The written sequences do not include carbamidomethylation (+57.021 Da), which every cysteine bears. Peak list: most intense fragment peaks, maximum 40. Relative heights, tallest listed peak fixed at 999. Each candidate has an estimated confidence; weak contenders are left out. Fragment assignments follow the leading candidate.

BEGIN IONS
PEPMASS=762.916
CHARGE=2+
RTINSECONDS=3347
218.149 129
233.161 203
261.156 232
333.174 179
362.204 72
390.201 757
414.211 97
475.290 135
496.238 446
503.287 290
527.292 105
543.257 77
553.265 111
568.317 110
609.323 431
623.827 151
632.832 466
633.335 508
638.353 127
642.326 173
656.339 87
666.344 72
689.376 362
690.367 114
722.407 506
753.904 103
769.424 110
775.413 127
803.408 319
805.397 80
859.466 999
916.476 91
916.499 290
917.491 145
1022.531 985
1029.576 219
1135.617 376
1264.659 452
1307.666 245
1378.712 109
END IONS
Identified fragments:
y2+ +AK	218.149
y3+ +D	333.174
y4+ +Y	496.238
y5+ +I	609.323
y6+ +L	722.407
y7+ +H	859.466
y8+ +Y	1022.531
y9+ +I	1135.617
y9++	568.317
y10+ +E	1264.659
y10++	632.832
y11++ +L	689.376
b2+ +FL	261.156
b3+ +E	390.201
b4+ +I	503.287
b5+ +Y	666.344
b6+ +H	803.408
b7+ +L	916.499
b8+ +I	1029.576
b10+ +YD	1307.666
b11+ +A	1378.712
y10-H2O++	623.827
a2+	233.161
a3+	362.204
a4+	475.290
a5+	638.353
a6+	775.413
prec-H2O++	753.904
internal-IYH	414.211
internal-EIYH	543.257
y10++ isotope	633.335
Interpretation: FLEIYHLIYDAK 99%
PTMs: none
Formula: C75H109N15O19
Monoisotopic mass: 1523.8024 Da
Backbone bonds with an ion: 11 of 11
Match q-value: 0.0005
Protein match: Xaa-Pro dipeptidase (NEF87_002979, A0ABY6HW64)
Location: 258-269
Species: Candidatus Lokiarchaeum
Neutral mass: 1523.817 Da
Stretches of unproven order: none

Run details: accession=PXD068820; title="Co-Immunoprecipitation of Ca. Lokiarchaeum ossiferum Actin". Origin (species): Candidatus Lokiarchaeum ossiferum. Recorded for this sample: material: formaldehyde-crosslinked cell lysate; treatment: IgG beads (control); extract: immunoprecipitation, on-bead digest. Digested with trypsin. The peptides were measured on timsTOF HT.